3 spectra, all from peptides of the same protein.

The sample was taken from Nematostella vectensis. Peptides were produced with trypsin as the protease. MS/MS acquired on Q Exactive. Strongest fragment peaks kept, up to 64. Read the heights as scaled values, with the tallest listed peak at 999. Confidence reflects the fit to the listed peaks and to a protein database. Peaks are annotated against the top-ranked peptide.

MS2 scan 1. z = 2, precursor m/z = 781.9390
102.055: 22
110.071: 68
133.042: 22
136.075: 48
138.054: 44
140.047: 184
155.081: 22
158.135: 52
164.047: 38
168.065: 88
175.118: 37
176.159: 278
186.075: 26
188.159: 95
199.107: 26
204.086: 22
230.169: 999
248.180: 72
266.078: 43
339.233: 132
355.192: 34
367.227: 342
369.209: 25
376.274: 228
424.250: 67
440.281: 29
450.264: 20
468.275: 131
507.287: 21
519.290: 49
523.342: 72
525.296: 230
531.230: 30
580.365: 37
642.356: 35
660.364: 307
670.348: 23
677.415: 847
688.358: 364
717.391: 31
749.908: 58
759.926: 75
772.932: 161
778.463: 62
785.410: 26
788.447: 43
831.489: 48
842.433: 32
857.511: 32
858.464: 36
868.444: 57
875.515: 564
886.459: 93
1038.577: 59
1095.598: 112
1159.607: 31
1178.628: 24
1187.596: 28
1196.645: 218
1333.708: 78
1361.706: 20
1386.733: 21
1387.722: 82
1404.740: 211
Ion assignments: 376.274 = y1 +K(tmt), 523.342 = y2 +F, 580.365 = y3 +G, 677.415 = y4 +P, 778.463 = y5 +T, 875.515 = y6 +P, 1038.577 = y7 +Y, 1095.598 = y8 +G, 1196.645 = y9 +T, 367.227 = b1 +(tmt)-H, 468.275 = b2 +T, 525.296 = b3 +G, 688.358 = b4 +Y, 785.410 = b5 +P, 886.459 = b6 +T, 1187.596 = b9 +PGF, 857.511 = y6-H2O, 1178.628 = y9-H2O, 450.264 = b2-H2O, 507.287 = b3-H2O, 670.348 = b4-H2O, 868.444 = b6-H2O, 339.233 = a1, 440.281 = a2, 660.364 = a4, 858.464 = a6, 1159.607 = a9, 772.932 = precursor-H2O^2+, 155.081 = int(PG), 199.107 = int(PT), 110.071 = Imm-H, 136.075 = Imm-Y, 230.169 = intact tag
Call: (tmt)-HTGYPTPGFK(tmt) 0.99

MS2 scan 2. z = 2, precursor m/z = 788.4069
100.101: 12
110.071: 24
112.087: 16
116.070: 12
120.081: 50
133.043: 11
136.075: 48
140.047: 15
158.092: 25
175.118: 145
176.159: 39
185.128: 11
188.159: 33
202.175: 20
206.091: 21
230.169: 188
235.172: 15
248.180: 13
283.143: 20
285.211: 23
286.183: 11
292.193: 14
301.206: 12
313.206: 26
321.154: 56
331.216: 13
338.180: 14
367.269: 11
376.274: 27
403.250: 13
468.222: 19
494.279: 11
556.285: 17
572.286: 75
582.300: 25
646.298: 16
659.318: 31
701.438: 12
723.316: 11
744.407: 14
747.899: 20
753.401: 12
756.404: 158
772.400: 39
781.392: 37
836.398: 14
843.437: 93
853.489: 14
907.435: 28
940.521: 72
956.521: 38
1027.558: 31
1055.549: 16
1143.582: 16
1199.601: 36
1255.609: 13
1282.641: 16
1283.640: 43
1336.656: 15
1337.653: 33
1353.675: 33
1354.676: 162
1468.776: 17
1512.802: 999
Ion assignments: 175.118 = y1 +R, 338.180 = y2 +Y, 556.285 = y4 +AF, 853.489 = y7 +IAI, 940.521 = y8 +S, 1055.549 = y9 +D, 1199.601 = y11 +GS, 723.316 = b5, 836.398 = b6 +I, 907.435 = b7 +A, 158.092 = y1-NH3, 321.154 = y2-NH3, 468.222 = y3-NH3, 572.286 = b4-CH4SO, 659.318 = b5-CH4SO, 772.400 = b6-CH4SO, 843.437 = b7-CH4SO, 956.521 = b8-CH4SO, 1027.558 = b9-CH4SO, 756.404 = precursor-CH4SO^2+, 112.087 = Imm-R-NH3, 120.081 = Imm-F, 136.075 = Imm-Y, 230.169 = intact tag
Call: (tmt)-M(ox)GSDSIAIAFYR 0.99

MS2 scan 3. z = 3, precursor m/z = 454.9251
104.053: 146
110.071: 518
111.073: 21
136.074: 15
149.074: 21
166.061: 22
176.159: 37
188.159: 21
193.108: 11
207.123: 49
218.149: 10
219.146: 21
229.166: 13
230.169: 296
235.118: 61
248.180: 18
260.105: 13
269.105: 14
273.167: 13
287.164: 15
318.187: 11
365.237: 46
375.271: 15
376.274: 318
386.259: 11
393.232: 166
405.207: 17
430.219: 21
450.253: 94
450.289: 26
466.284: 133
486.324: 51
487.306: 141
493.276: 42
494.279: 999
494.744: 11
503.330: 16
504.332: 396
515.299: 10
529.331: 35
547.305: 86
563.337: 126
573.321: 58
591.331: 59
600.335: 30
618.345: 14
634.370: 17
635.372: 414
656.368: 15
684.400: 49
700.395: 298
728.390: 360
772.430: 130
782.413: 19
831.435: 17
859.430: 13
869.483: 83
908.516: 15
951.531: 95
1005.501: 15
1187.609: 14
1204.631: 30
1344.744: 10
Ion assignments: 376.274 = y1 +K(tmt), 504.332 = y2 +Q, 635.372 = y3 +M, 318.187 = y3^2+, 772.430 = y4 +H, 869.483 = y5 +P, 393.232 = b1 +(tmt)-Y, 494.279 = b2 +T, 591.331 = b3 +P, 728.390 = b4 +H, 859.430 = b5 +M, 430.219 = b5^2+, 486.324 = y2-H2O, 487.306 = y2-NH3, 618.345 = y3-NH3, 573.321 = b3-H2O, 365.237 = a1, 466.284 = a2, 563.337 = a3, 700.395 = a4, 831.435 = a5, 207.123 = int(PH-CO), 235.118 = int(PH), 260.105 = int(MQ), 269.105 = int(HM), 104.053 = Imm-M, 110.071 = Imm-H, 136.074 = Imm-Y, 230.169 = intact tag, 111.073 = Imm-H M+1
Call: (tmt)-YTPHMQK(tmt) 0.99

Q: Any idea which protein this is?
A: Ig-like domain-containing protein (NEMVEDRAFT_v1g241045, A7RVU5).

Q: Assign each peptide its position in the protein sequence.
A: YTPHMQK (281-287), HTGYPTPGFK (377-386), MGSDSIAIAFYR (437-448).

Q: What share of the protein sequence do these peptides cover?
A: Together they cover 29 out of 450 residues (6%).